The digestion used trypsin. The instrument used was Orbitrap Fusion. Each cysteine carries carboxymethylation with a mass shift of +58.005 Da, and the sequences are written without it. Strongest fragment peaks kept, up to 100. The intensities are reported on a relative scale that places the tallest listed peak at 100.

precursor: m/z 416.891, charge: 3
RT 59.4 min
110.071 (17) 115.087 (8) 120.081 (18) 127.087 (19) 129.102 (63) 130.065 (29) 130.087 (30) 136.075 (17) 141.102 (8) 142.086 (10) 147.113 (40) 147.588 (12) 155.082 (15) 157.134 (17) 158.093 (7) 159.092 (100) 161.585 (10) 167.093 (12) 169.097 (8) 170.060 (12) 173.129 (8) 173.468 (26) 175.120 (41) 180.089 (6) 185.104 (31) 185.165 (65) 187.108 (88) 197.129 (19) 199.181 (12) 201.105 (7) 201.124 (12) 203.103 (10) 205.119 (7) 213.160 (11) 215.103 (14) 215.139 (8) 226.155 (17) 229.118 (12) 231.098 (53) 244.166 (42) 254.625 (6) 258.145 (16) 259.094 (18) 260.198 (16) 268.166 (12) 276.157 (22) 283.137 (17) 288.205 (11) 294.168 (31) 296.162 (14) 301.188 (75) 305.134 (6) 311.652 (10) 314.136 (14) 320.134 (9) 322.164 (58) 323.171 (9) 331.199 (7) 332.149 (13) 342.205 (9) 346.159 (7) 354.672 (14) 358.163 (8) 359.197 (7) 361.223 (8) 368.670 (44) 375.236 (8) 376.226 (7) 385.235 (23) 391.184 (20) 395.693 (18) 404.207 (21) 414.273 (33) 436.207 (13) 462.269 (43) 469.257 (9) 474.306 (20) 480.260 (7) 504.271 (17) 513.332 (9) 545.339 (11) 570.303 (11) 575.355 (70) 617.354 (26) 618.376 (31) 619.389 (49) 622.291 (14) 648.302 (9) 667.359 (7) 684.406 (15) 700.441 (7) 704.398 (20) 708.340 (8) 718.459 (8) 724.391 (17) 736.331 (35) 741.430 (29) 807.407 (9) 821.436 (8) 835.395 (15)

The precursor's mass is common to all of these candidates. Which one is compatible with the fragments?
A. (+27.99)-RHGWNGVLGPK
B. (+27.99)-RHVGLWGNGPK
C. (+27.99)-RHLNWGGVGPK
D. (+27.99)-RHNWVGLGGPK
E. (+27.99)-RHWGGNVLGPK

(+27.99)-RHWGGNVLGPK, choice E. Matching the b and y ions to the spectrum gives 13 for A, 6 for B, 6 for C, 9 for D and 16 for E.

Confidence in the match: 0.90
Labelled peaks: Imm-W at 159.092; y3 at 301.188; y1-H2O at 129.102; b2 at 322.164; b6++ at 368.670; y2 at 244.166; y1 at 147.113; b6 at 736.331; y4 at 414.273; a2 at 294.168; b1 at 185.104; y1-NH3 at 130.087; y8 at 741.430; b4++ at 283.137; Imm-H at 110.071; y2-H2O at 226.155; y7 at 684.406; b7 at 835.395; b5 at 622.291; int. LGP at 268.166; b5++ at 311.652; b2++ at 161.585; a7 at 807.407; a6 at 708.340; b3++ at 254.625; b2-NH3 at 305.134